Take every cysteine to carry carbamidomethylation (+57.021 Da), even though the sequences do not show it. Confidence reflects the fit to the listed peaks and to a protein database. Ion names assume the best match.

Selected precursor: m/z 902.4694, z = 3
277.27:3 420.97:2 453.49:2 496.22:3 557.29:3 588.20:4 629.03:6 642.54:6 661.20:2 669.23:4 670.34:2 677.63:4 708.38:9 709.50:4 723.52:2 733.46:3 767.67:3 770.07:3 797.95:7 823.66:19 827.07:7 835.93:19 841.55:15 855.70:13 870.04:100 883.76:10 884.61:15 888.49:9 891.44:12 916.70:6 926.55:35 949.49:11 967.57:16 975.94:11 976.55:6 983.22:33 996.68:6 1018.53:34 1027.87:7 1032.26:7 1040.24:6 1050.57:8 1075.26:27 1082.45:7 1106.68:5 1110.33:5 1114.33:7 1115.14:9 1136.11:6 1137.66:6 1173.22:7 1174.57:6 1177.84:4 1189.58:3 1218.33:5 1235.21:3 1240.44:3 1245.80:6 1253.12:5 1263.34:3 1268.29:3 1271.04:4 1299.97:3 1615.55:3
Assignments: 841.55 y14++; 870.04 y15++; 926.55 y16++; 983.22 y17++; 1018.53 y18++; 1075.26 y19++; 1253.12 y22++; 835.93 y22+++; 967.57 b9; 708.38 b13++; 1173.22 b21++; 723.52 b7-H2O; 949.49 b9-H2O
Best candidate: SLQDIIAILGM(+15.99)DELSE(+14.02)EDKLTVSR, 0.35; or SLQDIIAILGM(+15.99)DELSEE(+14.02)DKLTVSR, 0.35; or SLQDIIAILGM(+15.99)DELSEED(+14.02)KLTVSR, 0.10; or SLQDIIAILGM(+15.99)DELSEEDK(+14.02)LTVSR, 0.10
These differ only in where the modification sits.
Precursor neutral mass: 2704.386 Da

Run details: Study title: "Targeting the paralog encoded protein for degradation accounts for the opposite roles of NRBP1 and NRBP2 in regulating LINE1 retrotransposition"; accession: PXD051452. Material from Homo sapiens was analysed. Experimental condition: strain: MCF-7; material: cells; extract: immunoprecipitate, in-gel trypsin digest. Protein cleavage by trypsin. Fragment masses are of low resolution, good to about 0.5 m/z.